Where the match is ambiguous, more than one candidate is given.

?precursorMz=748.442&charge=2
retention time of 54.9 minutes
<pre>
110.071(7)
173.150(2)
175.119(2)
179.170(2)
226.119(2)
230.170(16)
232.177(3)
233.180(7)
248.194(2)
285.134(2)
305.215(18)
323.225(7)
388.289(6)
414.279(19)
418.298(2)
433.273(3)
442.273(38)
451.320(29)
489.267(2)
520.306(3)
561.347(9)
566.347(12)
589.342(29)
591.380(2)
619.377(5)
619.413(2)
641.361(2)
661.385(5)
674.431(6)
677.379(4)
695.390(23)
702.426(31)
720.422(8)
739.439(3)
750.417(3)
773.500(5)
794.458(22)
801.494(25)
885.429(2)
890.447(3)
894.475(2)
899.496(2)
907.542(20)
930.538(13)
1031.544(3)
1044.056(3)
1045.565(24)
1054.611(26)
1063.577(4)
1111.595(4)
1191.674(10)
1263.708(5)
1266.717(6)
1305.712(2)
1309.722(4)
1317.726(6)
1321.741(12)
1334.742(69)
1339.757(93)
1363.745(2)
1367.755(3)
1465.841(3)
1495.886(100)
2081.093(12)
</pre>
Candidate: (tmtpro)-HFLVEDK(tmtpro)
Certainty: 99%
Runners-up: none close
Modified residues: a TMTpro tag on the N-terminus and a TMTpro tag on K7
Theoretical neutral mass: 1494.8692 Da
Protein: SEC24 homolog C, COPII coat complex component (Sec24c, A0A0G2K626)
Location: 1088-1094
Precursor neutral mass: 1494.869 Da
Residues whose order the peaks leave open: none
Fragment matches: 110.071 (immonium H), 305.215 (intact tag), 414.279 (a1+), 442.273 (b1+), 451.320 (y1+), 489.267 (internal-FLVE), 561.347 (a2+), 566.347 (y2+), 589.342 (b2+), 674.431 (a3+), 677.379 (y3-H2O+), 695.390 (y3+), 702.426 (b3+), 739.439 (parent-H2O++), 773.500 (a4+), 794.458 (y4+), 801.494 (b4+), 907.542 (y5+), 930.538 (b5+), 1045.565 (b6+), 1054.611 (y6+), 1495.886 (parent+)

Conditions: Sample origin: Rattus norvegicus. The proteins were cleaved with trypsin. For these measurements the instrument was Q Exactive HF.